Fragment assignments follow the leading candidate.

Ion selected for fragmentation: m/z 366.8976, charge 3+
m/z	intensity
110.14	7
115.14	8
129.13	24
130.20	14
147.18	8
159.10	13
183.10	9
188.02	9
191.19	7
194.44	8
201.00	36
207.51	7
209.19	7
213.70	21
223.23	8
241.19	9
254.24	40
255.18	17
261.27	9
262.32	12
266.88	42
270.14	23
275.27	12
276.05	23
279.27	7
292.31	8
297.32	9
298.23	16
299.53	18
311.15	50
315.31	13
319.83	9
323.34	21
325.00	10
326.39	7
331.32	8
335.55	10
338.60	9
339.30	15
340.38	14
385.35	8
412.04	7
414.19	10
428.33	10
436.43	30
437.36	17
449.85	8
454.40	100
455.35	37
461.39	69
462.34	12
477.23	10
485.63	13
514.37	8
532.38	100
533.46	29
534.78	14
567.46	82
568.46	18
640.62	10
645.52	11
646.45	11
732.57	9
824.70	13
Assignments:
- y1 +K, 147.18
- y2 +K, 275.27
- y3 +W, 461.39
- y4 +A, 532.38
- y4^2+, 266.88
- y5 +L, 645.52
- y5^2+, 323.34
- y6 +S, 732.57
- b2 +RP, 254.24
- b4 +LS, 454.40
- b5 +L, 567.46
- b6^2+ +A, 319.83
- b7 +W, 824.70
- a3, 339.30
- imm W, 159.10
- b4 isotope, 455.35
- y3 isotope, 462.34
- y4 isotope, 533.46
- b5 isotope, 568.46
Leading candidate: RPLSLAWKK
Probability correct: 0.99
Calculated monoisotopic mass: 1097.6709 Da
Explained intensity: 52%
Bonds covered: 7 of 8
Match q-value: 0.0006
Precursor neutral mass: 1097.671 Da

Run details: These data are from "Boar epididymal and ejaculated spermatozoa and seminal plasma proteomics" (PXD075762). The origin of the sample is Sus scrofa domesticus. For digestion, trypsin was used. The instrument was LTQ Orbitrap Velos, and the fragmentation method was CID. Low-resolution MS/MS; allow 0.5 m/z on fragment masses.